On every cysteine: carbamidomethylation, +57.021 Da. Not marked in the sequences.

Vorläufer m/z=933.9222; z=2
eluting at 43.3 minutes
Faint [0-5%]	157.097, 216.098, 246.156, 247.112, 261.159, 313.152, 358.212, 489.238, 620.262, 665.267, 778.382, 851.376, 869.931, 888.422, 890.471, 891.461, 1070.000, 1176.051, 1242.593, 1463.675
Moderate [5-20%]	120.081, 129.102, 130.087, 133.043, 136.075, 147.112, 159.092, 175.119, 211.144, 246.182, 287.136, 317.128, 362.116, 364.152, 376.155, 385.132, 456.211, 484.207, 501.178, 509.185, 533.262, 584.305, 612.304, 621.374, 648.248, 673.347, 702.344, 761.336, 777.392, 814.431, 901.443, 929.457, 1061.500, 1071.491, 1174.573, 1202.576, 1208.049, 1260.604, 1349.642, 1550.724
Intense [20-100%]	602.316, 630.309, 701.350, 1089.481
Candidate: GVCSNFLCDLAPGS(fo)DVK
P(correct): 0.85
Matched intensity: 59% | Backbone bonds with an ion: 13 of 16 | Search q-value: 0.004 | Measured neutral mass: 1865.830 Da | Stretches of unproven order: G1-V2, G13-D15
Peak identities:
imm(F) 120.081
a2 129.102
y1-NH3 130.087
imm(C(cam)) 133.043
y1 147.112
b2 157.097
y2 246.182
int(FL) 261.159
b3 317.128
int(CSN) 362.116
int(PGS(fo)DV) 484.207
b5-NH3 501.178
int(CSNF) 509.185
y5 533.262
y6-H2O 612.304
y6 630.309
b6-NH3 648.248
b6 665.267
y7 701.350
b7-NH3 761.336
y8 814.431
y9 929.457
y10-H2O 1071.491
y10 1089.481
y11 1202.576
y12 1349.642
y13 1463.675
y14 1550.724

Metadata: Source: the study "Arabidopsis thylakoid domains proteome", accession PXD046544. Sample species: Arabidopsis thaliana. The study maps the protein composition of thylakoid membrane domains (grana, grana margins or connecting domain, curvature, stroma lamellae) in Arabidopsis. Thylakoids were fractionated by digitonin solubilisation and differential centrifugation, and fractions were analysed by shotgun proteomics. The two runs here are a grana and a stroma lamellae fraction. Conditions of this sample: strain: Col-0; genotype: wild type; material: thylakoid stroma lamellae fraction. Enzymatic digestion was performed using trypsin. Fragmentation: HCD; instrument: Q Exactive.